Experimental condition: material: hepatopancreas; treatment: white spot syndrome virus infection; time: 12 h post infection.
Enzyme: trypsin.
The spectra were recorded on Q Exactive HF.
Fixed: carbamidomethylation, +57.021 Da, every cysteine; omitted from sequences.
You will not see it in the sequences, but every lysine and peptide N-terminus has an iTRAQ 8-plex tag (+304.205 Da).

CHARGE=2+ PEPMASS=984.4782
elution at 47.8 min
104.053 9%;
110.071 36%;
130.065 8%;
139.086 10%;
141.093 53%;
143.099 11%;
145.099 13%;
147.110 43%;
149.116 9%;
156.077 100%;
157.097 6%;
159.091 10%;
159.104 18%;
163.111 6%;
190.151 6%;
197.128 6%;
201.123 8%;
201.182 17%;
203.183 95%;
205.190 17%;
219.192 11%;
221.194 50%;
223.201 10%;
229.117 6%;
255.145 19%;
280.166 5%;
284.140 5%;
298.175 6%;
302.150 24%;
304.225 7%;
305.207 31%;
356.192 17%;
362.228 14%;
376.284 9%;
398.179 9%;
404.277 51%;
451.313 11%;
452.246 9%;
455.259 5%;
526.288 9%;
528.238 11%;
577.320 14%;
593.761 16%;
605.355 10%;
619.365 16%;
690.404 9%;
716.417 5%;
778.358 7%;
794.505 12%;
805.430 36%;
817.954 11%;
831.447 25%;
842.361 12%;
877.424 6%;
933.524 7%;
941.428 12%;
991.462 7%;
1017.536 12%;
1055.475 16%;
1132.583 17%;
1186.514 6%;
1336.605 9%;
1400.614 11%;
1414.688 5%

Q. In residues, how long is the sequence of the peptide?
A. 14 residues long.

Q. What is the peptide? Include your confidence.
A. M(ox)CTEVNMVDLVTVH
ID confidence: 99%

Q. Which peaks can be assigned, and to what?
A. y1 = 156.077, y2 = 255.145, y3 = 356.192, y4 = 455.259, b1 = 452.246, b4 = 842.361, b5 = 941.428, b6 = 1055.475, b7 = 1186.514, b9 = 1400.614, b9-64 = 1336.605, imm(M) = 104.053, imm(H) = 110.071

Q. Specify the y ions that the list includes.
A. y1, y2, y3 and y4.

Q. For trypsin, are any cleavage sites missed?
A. Missed sites: 0.